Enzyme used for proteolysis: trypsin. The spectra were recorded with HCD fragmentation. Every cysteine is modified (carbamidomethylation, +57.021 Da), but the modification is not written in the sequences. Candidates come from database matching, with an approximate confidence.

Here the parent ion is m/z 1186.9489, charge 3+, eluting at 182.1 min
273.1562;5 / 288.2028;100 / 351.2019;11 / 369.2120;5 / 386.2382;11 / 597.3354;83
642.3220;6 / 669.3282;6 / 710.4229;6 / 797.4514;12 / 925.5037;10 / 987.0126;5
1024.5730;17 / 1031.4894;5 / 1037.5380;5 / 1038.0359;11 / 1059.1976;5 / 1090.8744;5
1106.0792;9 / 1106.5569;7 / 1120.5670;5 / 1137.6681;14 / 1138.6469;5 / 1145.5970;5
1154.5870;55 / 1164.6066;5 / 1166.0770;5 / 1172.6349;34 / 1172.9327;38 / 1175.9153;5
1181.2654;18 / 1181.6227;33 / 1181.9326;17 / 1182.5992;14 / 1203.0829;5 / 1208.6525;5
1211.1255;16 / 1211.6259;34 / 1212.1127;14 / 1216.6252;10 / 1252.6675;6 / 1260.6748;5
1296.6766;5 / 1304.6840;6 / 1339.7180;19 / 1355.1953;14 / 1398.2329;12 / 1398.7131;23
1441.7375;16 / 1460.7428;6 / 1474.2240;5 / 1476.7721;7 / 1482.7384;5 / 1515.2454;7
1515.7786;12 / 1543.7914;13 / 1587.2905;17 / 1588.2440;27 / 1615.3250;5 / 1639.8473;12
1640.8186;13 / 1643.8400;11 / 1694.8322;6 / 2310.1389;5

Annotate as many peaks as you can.
y2 = 288.20, y5 = 597.34, y6 = 710.42, y7 = 797.45, y8 = 925.50, y9 = 1024.57, y10 = 1137.67, y11 = 1252.67, y12 = 1339.72, y13 = 1476.77, y14 = 1639.85, y17++ = 987.01, y18++ = 1037.54, y19++ = 1106.08, y20++ = 1154.59, y21++ = 1211.13, y22++ = 1260.67, y25++ = 1398.23, y26++ = 1441.74, y27++ = 1515.25, y28++ = 1543.79, y29++ = 1587.29, b2 = 273.16, b3 = 386.24, b16 = 1643.84, y20-H2O++ = 1145.60, b3-NH3 = 369.21, b11-H2O = 1120.57, b22-NH3++ = 1203.08, precursor-NH3+++ = 1181.27, y18++ isotope = 1038.04, y21++ isotope = 1211.63

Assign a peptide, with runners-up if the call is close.
[+43.0058]-KTLSGFSSTSVLPHTGYIYHSDIVQSLPPDLR (very likely, 95%)